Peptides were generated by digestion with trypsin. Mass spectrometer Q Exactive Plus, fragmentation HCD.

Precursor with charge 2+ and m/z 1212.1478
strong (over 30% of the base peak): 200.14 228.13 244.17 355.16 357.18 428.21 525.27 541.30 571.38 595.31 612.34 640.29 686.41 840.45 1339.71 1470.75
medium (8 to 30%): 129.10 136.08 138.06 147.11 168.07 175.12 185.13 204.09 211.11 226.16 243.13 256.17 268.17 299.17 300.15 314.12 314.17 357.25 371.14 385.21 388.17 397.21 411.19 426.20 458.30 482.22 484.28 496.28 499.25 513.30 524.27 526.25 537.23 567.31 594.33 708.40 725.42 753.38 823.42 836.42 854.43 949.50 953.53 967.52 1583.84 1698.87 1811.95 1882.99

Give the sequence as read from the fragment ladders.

The neutral mass calculated from the precursor m/z 1212.1478 and charge 2+ is 2422.281 Da.

y series, C-terminal residue first, counted from water plus a proton (19.018):
y1 147.11: +128.09 = K
y2 244.17: +97.06 = P
y3 357.25: +113.08 = L/I
y4 458.30: +101.05 = T
y5 571.38: +113.08 = L/I
y6 686.41: +115.03 = D
y(n) 1339.71: +653.30 = residues left unassigned
y(n) 1470.75: +131.04 = M
y(n) 1583.84: +113.09 = L/I
y(n) 1698.87: +115.03 = D
y(n) 1811.95: +113.08 = L/I
y(n) 1882.99: +71.04 = A
Intact peptide (MH+) less the final y ion: 540.30 = residues left unassigned

b ions in order from the N-terminus, measured from a proton (1.007):
b2 228.13: +227.12 = a gap consistent with A + R, or L/I + N, or Q + V
b3 357.18: +129.05 = E
b4 428.21: +71.03 = A
b5 541.30: +113.09 = L/I
b6 612.34: +71.04 = A
b7 725.42: +113.08 = L/I
b8 840.45: +115.03 = D
b9 953.53: +113.08 = L/I

Result: <227.12>EALALDLM<653.30>DLTLPK, incomplete where a mass is shown. L = Leu or Ile.

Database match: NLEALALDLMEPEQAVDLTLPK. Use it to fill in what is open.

NL accounts for the 227.12 gap (calc. 227.127).
EPEQAV accounts for the 653.30 gap (calc. 653.302).
Total: 2422.267 Da calculated, 2422.281 Da from the precursor.

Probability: 0.99
Matched peaks: 147.11 y_1 +K | 244.17 y_2 +P | 357.25 y_3 +L | 458.30 y_4 +T | 571.38 y_5 +L | 686.41 y_6 +D | 1339.71 y_12 | 1470.75 y_13 +M | 1583.84 y_14 +L | 1698.87 y_15 +D | 1811.95 y_16 +L | 1882.99 y_17 +A | 228.13 b_2 +NL | 357.18 b_3 +E | 428.21 b_4 +A | 541.30 b_5 +L | 612.34 b_6 +A | 725.42 b_7 +L | 840.45 b_8 +D | 953.53 b_9 +L | 129.10 y_1-H2O | 226.16 y_2-H2O | 211.11 b_2-NH3 | 411.19 b_4-NH3 | 524.27 b_5-NH3 | 594.33 b_6-H2O | 595.31 b_6-NH3 | 708.40 b_7-NH3 | 823.42 b_8-NH3 | 200.14 a_2 | 513.30 a_5 | 185.13 AL internal | 243.13 LE internal | 256.17 ALA internal | 299.17 QAV internal | 300.15 ALD internal | 314.17 LEA internal | 355.16 PEQ internal | 385.21 EALA internal | 426.20 PEQA internal | 525.27 PEQAV internal | 640.29 PEQAVD internal